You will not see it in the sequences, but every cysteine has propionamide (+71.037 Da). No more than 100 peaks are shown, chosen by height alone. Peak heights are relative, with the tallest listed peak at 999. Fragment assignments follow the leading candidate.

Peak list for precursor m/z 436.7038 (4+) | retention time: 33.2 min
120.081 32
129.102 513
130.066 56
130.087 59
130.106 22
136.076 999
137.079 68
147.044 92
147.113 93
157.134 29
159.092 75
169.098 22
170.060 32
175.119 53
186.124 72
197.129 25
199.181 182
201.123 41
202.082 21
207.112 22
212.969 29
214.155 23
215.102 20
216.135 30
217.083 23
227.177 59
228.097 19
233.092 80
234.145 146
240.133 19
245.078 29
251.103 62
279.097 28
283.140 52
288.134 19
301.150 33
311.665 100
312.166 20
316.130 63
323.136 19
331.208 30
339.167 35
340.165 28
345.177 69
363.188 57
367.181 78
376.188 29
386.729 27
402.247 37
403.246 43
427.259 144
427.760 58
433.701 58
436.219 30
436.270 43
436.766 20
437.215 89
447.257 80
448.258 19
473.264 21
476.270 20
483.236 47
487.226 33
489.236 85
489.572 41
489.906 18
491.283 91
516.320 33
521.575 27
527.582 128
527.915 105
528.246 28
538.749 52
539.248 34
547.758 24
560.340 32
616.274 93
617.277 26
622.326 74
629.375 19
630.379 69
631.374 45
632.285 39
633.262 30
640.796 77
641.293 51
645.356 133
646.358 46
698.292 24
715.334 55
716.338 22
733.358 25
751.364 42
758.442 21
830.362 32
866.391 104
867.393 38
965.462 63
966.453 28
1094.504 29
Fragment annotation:
y1	147.113
y2	234.145
y3	363.188
y4	491.283
y5	622.326
y5 2+	311.665
y6	751.364
y6 2+	376.188
y7	866.391
y7 2+	433.701
y8	965.462
y8 2+	483.236
y9	1094.504
y9 2+	547.758
y10 2+	640.796
y12 2+	733.358
y12 3+	489.236
y13 3+	527.582
b2	279.097
y1-H2O	129.102
y1-NH3	130.087
y2-H2O	216.135
y3-H2O	345.177
y6-H2O 2+	367.181
y9-H2O 2+	538.749
b5-H2O	632.285
b5-NH3	633.262
a2	251.103
internal GK	186.124
internal VD	215.102
internal ES	217.083
internal DE	245.078
internal WE-CO	288.134
internal DGK	301.150
internal WE	316.130
Imm-Y	136.076
Imm-W	159.092
y1-H2O M+1	130.106
Imm-Y M+1	137.079
y5 2+ M+1	312.166
y12 3+ M+1	489.572
y12 3+ M+2	489.906
y13 3+ M+1	527.915
y13 3+ M+2	528.246
y9-H2O 2+ M+1	539.248
y10 2+ M+1	641.293
y7 M+1	867.393
Interpretation: YDGKWEVDEMKESK (confidence 99%)
Modified residues: none
Molecular formula: C76H114N18O27S
Precursor error: +2.3 ppm
Bond coverage: 12 of 13
Source protein: Calnexin (CANX, A7Z066)
Position in protein: 101-114

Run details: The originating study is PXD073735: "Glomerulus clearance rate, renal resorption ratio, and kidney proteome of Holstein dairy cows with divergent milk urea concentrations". Species sampled: Bos taurus. Conditions of this sample: strain: German Holstein; material: kidney cortex and medulla; medium: total mixed ration, 15% crude protein. Protein cleavage by trypsin. Measured on Q Exactive HF.